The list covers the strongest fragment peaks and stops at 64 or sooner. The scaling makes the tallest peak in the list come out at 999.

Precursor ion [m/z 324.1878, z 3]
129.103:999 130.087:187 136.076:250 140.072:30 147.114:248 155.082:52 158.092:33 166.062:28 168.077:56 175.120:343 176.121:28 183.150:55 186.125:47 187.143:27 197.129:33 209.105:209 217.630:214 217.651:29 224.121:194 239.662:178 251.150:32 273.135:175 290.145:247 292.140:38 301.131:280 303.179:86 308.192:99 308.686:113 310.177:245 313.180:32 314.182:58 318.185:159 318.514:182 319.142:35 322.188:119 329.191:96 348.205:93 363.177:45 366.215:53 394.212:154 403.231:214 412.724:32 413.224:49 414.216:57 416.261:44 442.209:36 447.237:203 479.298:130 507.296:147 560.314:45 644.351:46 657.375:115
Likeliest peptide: QGKPLHYK 99%
Molecular formula: C45H71N13O11 | Monoisotopic mass: 969.5396 Da | Precursor error: +2.0 ppm | Share of listed intensity explained: 56% | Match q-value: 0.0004 | Protein: Peptidyl-prolyl cis-trans isomerase CYP19-1 (CYP19-1, Q38900) | Location: 50-57 | Protein's organism: Arabidopsis thaliana | Order taken from the database: Q1-K3
Peak assignments:
147.114 y1
310.177 y2
447.237 y3
224.121 y3++
560.314 y4
657.375 y5
329.191 y5++
314.182 b3
412.724 b7++
129.103 y1-H2O
130.087 y1-NH3
168.077 b2-H2O
394.212 b4-NH3
507.296 b5-NH3
644.351 b6-NH3
322.188 b6-H2O++
158.092 a2
318.185 p-H2O+++
318.514 p-NH3+++
348.205 internal PLH
414.216 internal LHY
136.076 imm Y

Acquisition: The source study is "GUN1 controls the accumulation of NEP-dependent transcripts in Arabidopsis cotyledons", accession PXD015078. Sample from Arabidopsis thaliana. The sample: strain: Col-0; genotype: wild type; material: seedlings (cotyledons); treatment: none (no lincomycin); time: 6 days after sowing; extract: soluble protein fraction. The peptides result from digestion with trypsin. The mass spectrometer used for acquisition was Q Exactive.